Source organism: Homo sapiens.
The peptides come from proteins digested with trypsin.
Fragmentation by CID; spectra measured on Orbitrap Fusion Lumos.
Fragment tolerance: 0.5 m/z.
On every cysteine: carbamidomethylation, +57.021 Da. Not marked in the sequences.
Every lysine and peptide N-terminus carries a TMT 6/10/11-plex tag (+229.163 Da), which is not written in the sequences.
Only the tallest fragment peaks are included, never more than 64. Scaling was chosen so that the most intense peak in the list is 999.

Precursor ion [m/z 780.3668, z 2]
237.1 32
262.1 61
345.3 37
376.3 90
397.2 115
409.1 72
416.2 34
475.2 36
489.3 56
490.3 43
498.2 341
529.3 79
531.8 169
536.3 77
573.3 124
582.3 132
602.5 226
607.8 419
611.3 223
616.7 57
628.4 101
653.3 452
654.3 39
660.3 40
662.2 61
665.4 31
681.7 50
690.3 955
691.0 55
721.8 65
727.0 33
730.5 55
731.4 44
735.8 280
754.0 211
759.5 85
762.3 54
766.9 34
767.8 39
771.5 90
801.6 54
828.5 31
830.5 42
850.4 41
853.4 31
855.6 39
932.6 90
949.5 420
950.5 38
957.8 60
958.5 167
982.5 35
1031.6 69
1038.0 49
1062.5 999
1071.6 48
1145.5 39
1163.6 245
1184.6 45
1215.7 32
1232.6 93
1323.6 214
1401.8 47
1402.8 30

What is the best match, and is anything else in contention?
FDENDVITCFA
Confidence: near certain
Other candidates: none

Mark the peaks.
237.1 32 y2
262.1 61 none
345.3 37 none
376.3 90 none
397.2 115 y3
409.1 72 none
416.2 34 none
475.2 36 none
489.3 56 none
490.3 43 none
498.2 341 y4
529.3 79 none
531.8 169 none
536.3 77 none
573.3 124 none
582.3 132 none
602.5 226 none
607.8 419 none
611.3 223 y5
616.7 57 none
628.4 101 none
653.3 452 none
654.3 39 none
660.3 40 none
662.2 61 none
665.4 31 none
681.7 50 none
690.3 955 none
691.0 55 none
721.8 65 none
727.0 33 none
730.5 55 none
731.4 44 none
735.8 280 none
754.0 211 none
759.5 85 none
762.3 54 none
766.9 34 none
767.8 39 none
771.5 90 precursor-H2O(2+)
801.6 54 none
828.5 31 none
830.5 42 none
850.4 41 b5
853.4 31 none
855.6 39 none
932.6 90 none
949.5 420 b6
950.5 38 b6 M+1
957.8 60 none
958.5 167 none
982.5 35 none
1031.6 69 none
1038.0 49 none
1062.5 999 b7
1071.6 48 none
1145.5 39 b8-H2O
1163.6 245 b8
1184.6 45 none
1215.7 32 none
1232.6 93 none
1323.6 214 b9
1401.8 47 none
1402.8 30 none

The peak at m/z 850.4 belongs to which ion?
That's b5 at m/z 850.4, in other words the first 5 residues (FDEND), charge 1+.

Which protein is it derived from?
Heterogeneous nuclear ribonucleoprotein U (HNRNPU, Q00839), residues 400 to 410.